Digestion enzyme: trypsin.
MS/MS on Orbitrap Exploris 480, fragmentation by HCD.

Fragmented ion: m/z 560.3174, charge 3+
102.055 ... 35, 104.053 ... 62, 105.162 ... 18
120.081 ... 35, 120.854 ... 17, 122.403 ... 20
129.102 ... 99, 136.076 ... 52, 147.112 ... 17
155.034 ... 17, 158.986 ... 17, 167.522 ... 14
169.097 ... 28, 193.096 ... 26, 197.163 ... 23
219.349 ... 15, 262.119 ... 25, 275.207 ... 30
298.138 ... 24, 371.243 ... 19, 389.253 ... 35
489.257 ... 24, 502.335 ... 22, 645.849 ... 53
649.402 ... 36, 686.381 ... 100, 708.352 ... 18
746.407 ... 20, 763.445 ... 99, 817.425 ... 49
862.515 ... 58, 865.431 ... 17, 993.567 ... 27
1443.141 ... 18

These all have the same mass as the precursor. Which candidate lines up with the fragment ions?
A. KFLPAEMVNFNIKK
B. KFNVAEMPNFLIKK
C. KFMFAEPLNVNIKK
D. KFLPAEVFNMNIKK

A, namely KFLPAEMVNFNIKK.

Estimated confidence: 99%
Peak annotations: 686.381 [b6] | 763.445 [y6] | 129.102 [y1-H2O] | 104.053 [imm(M)] | 862.515 [y7] | 645.849 [y11²⁺] | 817.425 [b7] | 649.402 [y5] | 389.253 [b3] | 102.055 [imm(E)] | 120.081 [imm(F)] | 275.207 [y2] | 169.097 [internal-PA] | 993.567 [y8] | 262.119 [internal-NF] | 298.138 [internal-PAE] | 502.335 [y4] | 371.243 [b3-H2O] | 147.112 [y1]